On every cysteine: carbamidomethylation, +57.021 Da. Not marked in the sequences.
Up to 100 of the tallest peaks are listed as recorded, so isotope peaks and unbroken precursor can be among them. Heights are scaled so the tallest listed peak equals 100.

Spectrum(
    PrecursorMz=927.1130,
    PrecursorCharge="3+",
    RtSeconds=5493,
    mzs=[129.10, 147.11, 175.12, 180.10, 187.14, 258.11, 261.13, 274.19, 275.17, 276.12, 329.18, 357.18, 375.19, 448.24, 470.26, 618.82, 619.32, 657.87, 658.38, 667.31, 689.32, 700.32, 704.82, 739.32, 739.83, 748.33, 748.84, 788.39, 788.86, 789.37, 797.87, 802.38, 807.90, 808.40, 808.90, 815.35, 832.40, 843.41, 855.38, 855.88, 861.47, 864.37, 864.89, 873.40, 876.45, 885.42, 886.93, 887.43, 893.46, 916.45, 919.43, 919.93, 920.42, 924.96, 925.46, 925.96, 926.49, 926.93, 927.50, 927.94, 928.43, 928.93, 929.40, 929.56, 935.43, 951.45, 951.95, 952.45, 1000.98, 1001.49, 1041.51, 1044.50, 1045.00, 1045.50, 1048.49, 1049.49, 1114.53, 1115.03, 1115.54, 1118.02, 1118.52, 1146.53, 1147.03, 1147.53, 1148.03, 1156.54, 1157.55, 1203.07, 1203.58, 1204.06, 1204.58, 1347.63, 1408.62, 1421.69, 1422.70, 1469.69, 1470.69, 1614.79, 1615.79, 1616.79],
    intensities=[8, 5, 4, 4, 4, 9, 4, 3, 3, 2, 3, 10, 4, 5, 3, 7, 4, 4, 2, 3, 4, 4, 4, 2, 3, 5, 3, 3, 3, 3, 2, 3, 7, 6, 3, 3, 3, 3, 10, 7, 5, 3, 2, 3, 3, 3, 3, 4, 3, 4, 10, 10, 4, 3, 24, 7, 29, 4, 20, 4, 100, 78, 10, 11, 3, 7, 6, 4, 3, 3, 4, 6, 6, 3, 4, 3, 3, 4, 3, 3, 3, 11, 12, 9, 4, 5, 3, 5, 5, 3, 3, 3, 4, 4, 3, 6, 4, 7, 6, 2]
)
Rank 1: TSSVLGM[Oxidation]SVESAPAVEEEKGEELEQK
Confidence in the match: confident, 99%
PTMs: oxidation on M7; Calculated mass: 2778.3117 Da; Mass error: +2.0 ppm; Cleavages seen: 14 of 25; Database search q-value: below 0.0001; From protein: TP53-binding protein 1 (TP53BP1, Q12888); Order taken from the database: T1-S3, P13-V15, E16-K19, G20-E24
Annotation: 129.10 is y1-H2O, 147.11 is y1, 258.11 is b3-H2O, 275.17 is y2, 276.12 is b3, 357.18 is b4-H2O, 375.19 is b4, 470.26 is b5-H2O, 807.90 is y14 2+, 808.40 is y14 2+ M+1, 808.90 is y14 2+ M+2, 832.40 is y7, 843.41 is y15 2+, 886.93 is y16 2+, 887.43 is y16 2+ M+1, 951.45 is y17 2+, 951.95 is y17 2+ M+1, 952.45 is y17 2+ M+2, 1000.98 is y18 2+, 1001.49 is y18 2+ M+1, 1044.50 is y19 2+, 1045.00 is y19 2+ M+1, 1045.50 is y19 2+ M+2, 1114.53 is y21-CH4SO 2+, 1115.03 is y21-CH4SO 2+ M+1, 1115.54 is y21-CH4SO 2+ M+2, 1118.02 is y20 2+, 1118.52 is y20 2+ M+1, 1146.53 is y21 2+, 1147.03 is y21 2+ M+1, 1147.53 is y21 2+ M+2, 1148.03 is y21 2+ M+3, 1203.07 is y22 2+, 1203.58 is y22 2+ M+1, 1347.63 is y11, 1614.79 is y14, 1615.79 is y14 M+1, 1616.79 is y14 M+2

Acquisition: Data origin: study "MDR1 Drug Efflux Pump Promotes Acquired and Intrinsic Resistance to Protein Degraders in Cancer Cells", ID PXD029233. The sample was taken from Homo sapiens. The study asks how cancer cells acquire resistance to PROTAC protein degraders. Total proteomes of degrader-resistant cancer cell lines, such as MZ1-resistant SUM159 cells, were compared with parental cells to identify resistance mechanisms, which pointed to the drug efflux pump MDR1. Conditions of this sample: strain: SUM159; material: cancer cells; resistance: MZ1-resistant; extract: total proteome. The proteins underwent trypsin digestion. Precursors were fragmented using HCD.